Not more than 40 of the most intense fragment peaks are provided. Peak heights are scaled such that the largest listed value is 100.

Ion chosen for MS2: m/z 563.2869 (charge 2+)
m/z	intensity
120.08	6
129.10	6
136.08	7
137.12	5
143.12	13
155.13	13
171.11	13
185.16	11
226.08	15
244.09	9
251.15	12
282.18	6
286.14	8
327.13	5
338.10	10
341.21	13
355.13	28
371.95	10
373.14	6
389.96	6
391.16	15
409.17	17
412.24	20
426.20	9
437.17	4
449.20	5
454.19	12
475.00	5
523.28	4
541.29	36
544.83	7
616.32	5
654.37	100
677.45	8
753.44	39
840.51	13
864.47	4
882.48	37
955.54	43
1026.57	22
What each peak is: 137.12 y1-H2O, 155.13 y1, 226.08 b2-H2O, 244.09 b2, 341.21 y2, 355.13 b3-H2O, 373.14 b3, 412.24 y3, 454.19 b4-H2O, 523.28 y4-H2O, 541.29 y4, 654.37 y5, 753.44 y6, 864.47 y7-H2O, 882.48 y7
Leading candidate: ENEVLEAWK[Label:13C(6)15N(2)] (99%)
Molecular formula: C44[13C]6H76N10[15N]2O17 | Precursor error: -0.1 ppm | Explained intensity: 56% | Organism: Homo sapiens | Measured neutral mass: 1124.559 Da

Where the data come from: Species of origin: Homo sapiens. Sample conditions: strain: Jurkat T cells with heavy-labelled Raji B cells; material: PD-1-OST affinity-purified complexes from cell lysate; extract: Strep-Tactin affinity purification. enzyme=trypsin. Run on Orbitrap Fusion Lumos. Fragments with a clear isotope pattern were recalculated as singly charged ions.